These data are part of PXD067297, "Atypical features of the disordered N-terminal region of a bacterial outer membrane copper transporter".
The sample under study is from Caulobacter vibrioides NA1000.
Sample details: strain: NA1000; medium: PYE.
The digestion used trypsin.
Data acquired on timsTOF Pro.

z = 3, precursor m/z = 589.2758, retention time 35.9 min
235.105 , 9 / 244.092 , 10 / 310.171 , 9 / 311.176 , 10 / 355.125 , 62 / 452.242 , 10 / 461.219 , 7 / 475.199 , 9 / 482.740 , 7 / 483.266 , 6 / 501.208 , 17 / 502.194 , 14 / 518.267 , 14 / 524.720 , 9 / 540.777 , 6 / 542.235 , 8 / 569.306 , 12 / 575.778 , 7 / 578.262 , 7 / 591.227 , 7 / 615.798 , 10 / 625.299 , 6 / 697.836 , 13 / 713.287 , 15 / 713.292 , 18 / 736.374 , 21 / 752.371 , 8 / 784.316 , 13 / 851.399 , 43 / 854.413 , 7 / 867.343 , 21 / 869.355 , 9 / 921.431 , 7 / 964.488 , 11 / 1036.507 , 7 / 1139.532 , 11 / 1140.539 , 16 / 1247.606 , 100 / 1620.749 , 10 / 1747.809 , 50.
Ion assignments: 310.171 = y2 +YK; 452.242 = y4 +AA; 736.374 = y6 +FH; 851.399 = y7 +D; 964.488 = y8 +I; 482.740 = y8 2+; 518.267 = y9 2+ +A; 575.778 = y10 2+ +D; 1247.606 = y11 +P; 697.836 = y12 2+ +F; 615.798 = y11-NH3 2+; 1620.749 = y14-NH3; 355.125 = b3-NH3; 501.208 = b4-H2O; 502.194 = b4-NH3; 713.287 = b6-H2O; 784.316 = b7-H2O; 235.105 = internal AY; 244.092 = internal QD
Suggested sequence: QQDFPDAIDFHAAYK
Estimated probability: 99%
Runners-up: -
Precursor error: -2.9 ppm | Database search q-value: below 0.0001